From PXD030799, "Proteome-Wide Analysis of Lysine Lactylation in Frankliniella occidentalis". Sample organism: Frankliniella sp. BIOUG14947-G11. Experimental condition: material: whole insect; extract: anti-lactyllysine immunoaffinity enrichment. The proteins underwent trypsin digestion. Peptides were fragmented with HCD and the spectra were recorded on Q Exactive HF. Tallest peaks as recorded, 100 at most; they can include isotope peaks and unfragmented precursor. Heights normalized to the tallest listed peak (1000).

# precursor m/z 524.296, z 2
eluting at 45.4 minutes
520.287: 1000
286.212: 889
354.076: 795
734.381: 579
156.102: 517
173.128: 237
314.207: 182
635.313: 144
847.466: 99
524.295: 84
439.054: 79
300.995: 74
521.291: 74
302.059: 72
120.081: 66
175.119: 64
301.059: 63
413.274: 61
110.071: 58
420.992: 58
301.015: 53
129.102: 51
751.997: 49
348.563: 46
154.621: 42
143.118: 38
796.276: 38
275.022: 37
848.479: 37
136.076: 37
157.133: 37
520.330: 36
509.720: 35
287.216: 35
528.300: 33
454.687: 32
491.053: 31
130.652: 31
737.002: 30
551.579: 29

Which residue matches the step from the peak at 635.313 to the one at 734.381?
With a residue mass of 99.068, valine (V) matches the gap of 99.068.

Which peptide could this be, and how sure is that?
  K[+72.0211]IVDPFTR | 0.90

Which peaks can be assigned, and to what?
| m/z | ion |
|---|---|
| 520.287 | y4 |
| 286.212 | a2 |
| 734.381 | y6 |
| 173.128 | a1 |
| 314.207 | b2 |
| 635.313 | y5 |
| 847.466 | y7 |
| 524.295 | precursor^2 |
| 521.291 | y4 M+1 |
| 120.081 | imm F |
| 175.119 | y1 |
| 413.274 | b3 |
| 287.216 | a2 M+1 |
| 528.300 | b4 |

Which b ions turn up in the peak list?
b2, b3 and b4.

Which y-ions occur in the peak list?
y1, y4, y5, y6 and y7.